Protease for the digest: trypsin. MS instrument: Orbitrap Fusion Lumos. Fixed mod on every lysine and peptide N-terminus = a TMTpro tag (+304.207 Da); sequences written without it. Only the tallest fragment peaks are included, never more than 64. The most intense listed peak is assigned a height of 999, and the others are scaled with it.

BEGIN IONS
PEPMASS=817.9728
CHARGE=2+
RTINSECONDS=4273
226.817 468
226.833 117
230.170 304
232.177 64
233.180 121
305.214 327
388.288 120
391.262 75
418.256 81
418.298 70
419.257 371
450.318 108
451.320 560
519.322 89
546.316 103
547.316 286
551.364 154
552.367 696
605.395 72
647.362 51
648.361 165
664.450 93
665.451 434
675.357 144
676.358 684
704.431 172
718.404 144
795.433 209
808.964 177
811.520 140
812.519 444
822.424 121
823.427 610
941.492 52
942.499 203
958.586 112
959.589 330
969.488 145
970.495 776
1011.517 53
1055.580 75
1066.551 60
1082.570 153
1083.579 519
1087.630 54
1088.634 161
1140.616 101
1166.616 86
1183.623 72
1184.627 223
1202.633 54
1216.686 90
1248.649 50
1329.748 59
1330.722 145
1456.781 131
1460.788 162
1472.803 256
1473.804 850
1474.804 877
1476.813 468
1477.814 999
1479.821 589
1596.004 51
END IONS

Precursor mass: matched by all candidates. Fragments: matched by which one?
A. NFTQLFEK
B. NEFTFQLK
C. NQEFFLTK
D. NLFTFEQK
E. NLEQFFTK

C fits best.

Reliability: 0.99
Peak identities: 451.320 y1, 552.367 y2, 665.451 y3, 812.519 y4, 959.589 y5, 1088.634 y6, 1216.686 y7, 419.257 b1, 547.316 b2, 676.358 b3, 823.427 b4, 970.495 b5, 1083.579 b6, 1184.627 b7, 1066.551 b6-NH3, 1166.616 b7-H2O, 391.262 a1, 519.322 a2, 648.361 a3, 795.433 a4, 942.499 a5, 1055.580 a6, 808.964 prec-H2O++, 305.214 whole tag